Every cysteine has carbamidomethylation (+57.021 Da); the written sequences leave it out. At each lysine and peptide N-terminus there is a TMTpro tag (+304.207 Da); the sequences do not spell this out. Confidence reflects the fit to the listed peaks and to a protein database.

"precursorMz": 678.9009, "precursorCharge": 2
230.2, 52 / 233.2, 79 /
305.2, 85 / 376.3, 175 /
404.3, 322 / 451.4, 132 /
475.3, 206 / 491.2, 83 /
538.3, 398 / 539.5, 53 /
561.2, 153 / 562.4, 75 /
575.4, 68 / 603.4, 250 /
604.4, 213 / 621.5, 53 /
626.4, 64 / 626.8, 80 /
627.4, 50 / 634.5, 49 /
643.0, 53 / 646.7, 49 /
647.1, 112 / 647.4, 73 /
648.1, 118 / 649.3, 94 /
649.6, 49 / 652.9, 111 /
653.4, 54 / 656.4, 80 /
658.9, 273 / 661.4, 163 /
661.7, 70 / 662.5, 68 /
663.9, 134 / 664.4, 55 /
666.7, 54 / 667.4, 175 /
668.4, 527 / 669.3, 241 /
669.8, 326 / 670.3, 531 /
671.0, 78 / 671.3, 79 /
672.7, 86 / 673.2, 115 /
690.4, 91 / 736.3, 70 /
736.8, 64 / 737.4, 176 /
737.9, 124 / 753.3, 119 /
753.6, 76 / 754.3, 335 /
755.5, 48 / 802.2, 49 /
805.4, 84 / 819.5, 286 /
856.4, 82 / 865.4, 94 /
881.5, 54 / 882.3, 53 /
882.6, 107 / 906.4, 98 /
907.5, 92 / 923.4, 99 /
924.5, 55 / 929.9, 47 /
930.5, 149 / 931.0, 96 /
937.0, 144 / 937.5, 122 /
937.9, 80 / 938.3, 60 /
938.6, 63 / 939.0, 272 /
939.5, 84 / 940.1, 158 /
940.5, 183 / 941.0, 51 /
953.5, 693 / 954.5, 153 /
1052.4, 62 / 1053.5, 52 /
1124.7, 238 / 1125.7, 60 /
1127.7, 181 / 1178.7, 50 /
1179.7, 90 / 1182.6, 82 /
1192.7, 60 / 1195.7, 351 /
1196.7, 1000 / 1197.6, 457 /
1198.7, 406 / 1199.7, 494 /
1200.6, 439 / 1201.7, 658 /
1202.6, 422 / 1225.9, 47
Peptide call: VAQSESK
Conf.: near certain, 99%
Mods: only the fixed ones; Precursor mass error: -2.5 ppm; Bonds covered: 6 of 6; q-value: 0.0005; Protein's organism: Homo sapiens; Precursor neutral mass: 1355.787 Da
Annotated peaks:
y6: 953.5
parent-H2O++: 670.3
y2: 538.3
y4: 754.3
b1: 404.3
b5: 819.5
b3: 603.4
b2: 475.3
y4-NH3: 737.4
y3: 667.4
a1: 376.3
y6 isotope: 954.5
y1: 451.4
b6: 906.4
y5-NH3: 865.4
b4: 690.4
a3: 575.4
y2 isotope: 539.5

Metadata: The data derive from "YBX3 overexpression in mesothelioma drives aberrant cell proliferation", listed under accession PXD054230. This one is from Homo sapiens. OOPS (AGPC phase partition) interfaces and inputs solubilised in RapiGest, reduced, alkylated, trypsin digested, TMTpro labelled, high-pH reverse-phase fractionated; nano-LC C18 on Orbitrap Eclipse, DDA with TMT MS2/MS3. Digestion was done with trypsin. How were the ions fragmented? By CID. Expect fragment mass errors of up to 0.5 m/z.